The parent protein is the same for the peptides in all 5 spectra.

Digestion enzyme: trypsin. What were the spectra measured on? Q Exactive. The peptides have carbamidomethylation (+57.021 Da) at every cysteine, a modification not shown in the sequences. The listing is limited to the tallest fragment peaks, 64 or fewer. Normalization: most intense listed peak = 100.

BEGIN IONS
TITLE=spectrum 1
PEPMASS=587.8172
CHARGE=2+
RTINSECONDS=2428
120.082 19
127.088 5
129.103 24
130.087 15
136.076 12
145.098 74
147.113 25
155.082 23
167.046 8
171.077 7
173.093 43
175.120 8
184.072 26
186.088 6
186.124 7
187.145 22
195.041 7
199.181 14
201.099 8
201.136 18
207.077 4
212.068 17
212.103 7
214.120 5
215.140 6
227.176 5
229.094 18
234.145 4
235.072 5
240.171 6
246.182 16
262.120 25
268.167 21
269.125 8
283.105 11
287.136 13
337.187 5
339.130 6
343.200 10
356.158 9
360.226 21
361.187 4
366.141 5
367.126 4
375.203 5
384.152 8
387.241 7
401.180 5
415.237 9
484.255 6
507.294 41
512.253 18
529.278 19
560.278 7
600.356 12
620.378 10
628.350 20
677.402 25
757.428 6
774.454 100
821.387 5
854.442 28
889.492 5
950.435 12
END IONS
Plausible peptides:
1. TANNPGIFNVK - 0.99
Explained peaks:
147.113	y1
246.182	y2
360.226	y3
507.294	y4
620.378	y5
677.402	y6
774.454	y7
173.093	b2
287.136	b3
401.180	b4
129.103	y1-H2O
130.087	y1-NH3
343.200	y3-NH3
757.428	y7-NH3
155.082	b2-H2O
269.125	b3-H2O
384.152	b4-NH3
145.098	a2
186.088	internal AN
186.124	internal NV-CO
201.099	internal NN-CO
212.103	internal NP
214.120	internal NV
229.094	internal NN
262.120	internal FN
268.167	internal PGI
361.187	internal FNV
375.203	internal IFN
415.237	internal PGIF
529.278	internal PGIFN
628.350	internal PGIFNV
120.082	Imm-F

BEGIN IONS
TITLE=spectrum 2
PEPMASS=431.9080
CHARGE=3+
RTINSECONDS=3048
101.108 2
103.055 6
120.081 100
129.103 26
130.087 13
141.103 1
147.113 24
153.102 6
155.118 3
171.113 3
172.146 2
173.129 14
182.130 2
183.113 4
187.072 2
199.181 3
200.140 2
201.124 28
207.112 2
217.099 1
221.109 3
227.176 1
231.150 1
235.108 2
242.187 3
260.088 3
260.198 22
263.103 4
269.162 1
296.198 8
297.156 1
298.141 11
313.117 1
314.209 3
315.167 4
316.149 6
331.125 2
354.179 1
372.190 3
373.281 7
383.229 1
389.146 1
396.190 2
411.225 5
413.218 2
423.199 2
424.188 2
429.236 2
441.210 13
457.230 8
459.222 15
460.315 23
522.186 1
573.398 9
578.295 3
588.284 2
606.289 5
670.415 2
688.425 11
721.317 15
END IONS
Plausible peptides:
1. KADGSFDLSLLK - 0.99
Explained peaks:
147.113	y1
260.198	y2
373.281	y3
460.315	y4
573.398	y5
688.425	y6
200.140	b2
315.167	b3
372.190	b4
459.222	b5
606.289	b6
721.317	b7
129.103	y1-H2O
130.087	y1-NH3
242.187	y2-H2O
670.415	y6-H2O
182.130	b2-H2O
183.113	b2-NH3
297.156	b3-H2O
298.141	b3-NH3
354.179	b4-H2O
441.210	b5-H2O
221.109	b5-H2O^2
588.284	b6-H2O
101.108	a1
172.146	a2
578.295	a6
173.129	internal LS-CO
187.072	internal AD
199.181	internal LL-CO
201.124	internal LS
207.112	internal SF-CO
217.099	internal SF-H2O
227.176	internal LL
235.108	internal SF
260.088	internal DGS
263.103	internal FD
296.198	internal LSL-H2O
314.209	internal LSL
316.149	internal DLS
331.125	internal ADGS
429.236	internal DLSL
120.081	Imm-F

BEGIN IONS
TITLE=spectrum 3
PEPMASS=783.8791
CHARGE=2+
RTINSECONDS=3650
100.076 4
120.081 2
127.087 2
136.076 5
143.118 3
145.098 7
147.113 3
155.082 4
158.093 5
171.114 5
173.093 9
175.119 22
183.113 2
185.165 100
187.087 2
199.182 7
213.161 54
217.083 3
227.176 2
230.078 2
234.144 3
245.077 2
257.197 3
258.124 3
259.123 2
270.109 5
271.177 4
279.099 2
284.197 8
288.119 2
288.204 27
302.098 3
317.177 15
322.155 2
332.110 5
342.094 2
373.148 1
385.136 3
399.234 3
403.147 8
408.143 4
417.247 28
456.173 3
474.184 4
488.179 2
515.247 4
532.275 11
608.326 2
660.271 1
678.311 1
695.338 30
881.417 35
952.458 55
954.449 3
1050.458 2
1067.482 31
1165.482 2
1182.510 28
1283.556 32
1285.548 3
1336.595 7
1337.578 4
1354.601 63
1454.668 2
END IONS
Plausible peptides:
1. LVATDDAWYDELR - 0.99
Explained peaks:
175.119	y1
288.204	y2
417.247	y3
532.275	y4
695.338	y5
881.417	y6
952.458	y7
1067.482	y8
1182.510	y9
1283.556	y10
1354.601	y11
213.161	b2
284.197	b3
158.093	y1-NH3
271.177	y2-NH3
399.234	y3-H2O
515.247	y4-NH3
678.311	y5-NH3
1050.458	y8-NH3
1165.482	y9-NH3
1336.595	y11-H2O
1337.578	y11-NH3
185.165	a2
143.118	internal VA-CO
145.098	internal AT-CO
155.082	internal AT-H2O
171.114	internal VA
173.093	internal AT
217.083	internal TD
245.077	internal DE
258.124	internal AW
270.109	internal ATD-H2O
279.099	internal YD
288.119	internal ATD
302.098	internal DDA
332.110	internal TDD
403.147	internal ATDD
408.143	internal YDE
488.179	internal DDAW
136.076	Imm-Y

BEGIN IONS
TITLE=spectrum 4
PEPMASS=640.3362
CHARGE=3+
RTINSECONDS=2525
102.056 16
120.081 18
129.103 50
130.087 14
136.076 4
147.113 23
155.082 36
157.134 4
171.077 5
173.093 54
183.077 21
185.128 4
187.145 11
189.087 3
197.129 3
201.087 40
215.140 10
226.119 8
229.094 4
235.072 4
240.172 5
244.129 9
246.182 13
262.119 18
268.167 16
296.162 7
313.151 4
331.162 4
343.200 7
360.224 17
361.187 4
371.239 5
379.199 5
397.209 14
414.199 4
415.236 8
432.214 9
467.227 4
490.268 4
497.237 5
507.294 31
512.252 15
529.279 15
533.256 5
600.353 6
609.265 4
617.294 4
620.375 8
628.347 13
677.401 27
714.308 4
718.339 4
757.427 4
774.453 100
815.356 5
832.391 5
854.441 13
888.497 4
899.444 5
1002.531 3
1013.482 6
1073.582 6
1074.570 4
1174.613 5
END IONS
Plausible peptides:
1. EALTSDKTANNPGIFNVK - 0.99
Explained peaks:
147.113	y1
246.182	y2
360.224	y3
507.294	y4
620.375	y5
677.401	y6
774.453	y7
888.497	y8
1002.531	y9
1073.582	y10
1174.613	y11
201.087	b2
129.103	y1-H2O
130.087	y1-NH3
343.200	y3-NH3
490.268	y4-NH3
757.427	y7-NH3
183.077	b2-H2O
296.162	b3-H2O
397.209	b4-H2O
899.444	b9-H2O
1013.482	b10-H2O
102.056	a1
173.093	a2
155.082	internal PG
157.134	internal AL-CO
171.077	internal TS-H2O
185.128	internal AL
187.145	internal LT-CO
189.087	internal TS
197.129	internal LT-H2O
215.140	internal LT
229.094	internal NN
244.129	internal DK
262.119	internal FN
268.167	internal PGI
313.151	internal SDK-H2O
331.162	internal SDK
361.187	internal FNV
415.236	internal PGIF
529.279	internal PGIFN
628.347	internal PGIFNV
120.081	Imm-F

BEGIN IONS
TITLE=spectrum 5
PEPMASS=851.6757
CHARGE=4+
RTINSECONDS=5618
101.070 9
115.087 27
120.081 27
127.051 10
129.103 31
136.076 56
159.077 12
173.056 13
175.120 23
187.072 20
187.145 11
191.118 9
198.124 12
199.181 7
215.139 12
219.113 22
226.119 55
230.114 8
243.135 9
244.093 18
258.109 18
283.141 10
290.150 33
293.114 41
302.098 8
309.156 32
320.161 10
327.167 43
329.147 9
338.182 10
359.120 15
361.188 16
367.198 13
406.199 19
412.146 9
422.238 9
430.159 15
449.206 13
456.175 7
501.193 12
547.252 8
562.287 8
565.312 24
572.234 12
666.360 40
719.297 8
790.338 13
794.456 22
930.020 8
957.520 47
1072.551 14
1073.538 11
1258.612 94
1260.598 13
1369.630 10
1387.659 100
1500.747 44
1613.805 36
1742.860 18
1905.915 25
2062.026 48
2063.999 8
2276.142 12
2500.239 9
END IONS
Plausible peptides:
1. GDADAAAFAIPQTIGVYELLEGEDYKTGAVYR - 0.99
Explained peaks:
175.120	y1
338.182	y2
565.312	y5
666.360	y6
794.456	y7
957.520	y8
1072.551	y9
1258.612	y11
1387.659	y12
1500.747	y13
1613.805	y14
1742.860	y15
1905.915	y16
2062.026	y18
2276.142	y20
173.056	b2
244.093	b3
359.120	b4
430.159	b5
501.193	b6
572.234	b7
719.297	b8
790.338	b9
1369.630	y12-H2O
412.146	b5-H2O
159.077	internal TG
187.072	internal DA
187.145	internal TI-CO
191.118	internal AF-CO
198.124	internal PQ-CO
215.139	internal TI
219.113	internal AF
226.119	internal PQ
230.114	internal QT
243.135	internal EL
258.109	internal ADA
290.150	internal AAF
293.114	internal YE
302.098	internal DAD
309.156	internal PQT-H2O
320.161	internal GVY
327.167	internal PQT
329.147	internal ADAA
361.188	internal AAAF
406.199	internal YEL
449.206	internal GVYE
101.070	Imm-Q
120.081	Imm-F
136.076	Imm-Y

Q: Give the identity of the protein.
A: Phosphate/phosphite/phosphonate ABC transporter, periplasmic binding protein (HMPREF9195_00024, A0AA87TFY4, Treponema medium).

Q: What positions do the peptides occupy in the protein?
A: KADGSFDLSLLK (152-163), GDADAAAFAIPQTIGVYELLEGEDYKTGAVYR (223-254), EALTSDKTANNPGIFNVK (301-318), TANNPGIFNVK (308-318), LVATDDAWYDELR (335-347).

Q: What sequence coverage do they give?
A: They cover 21% of the protein, 75 of its 351 residues.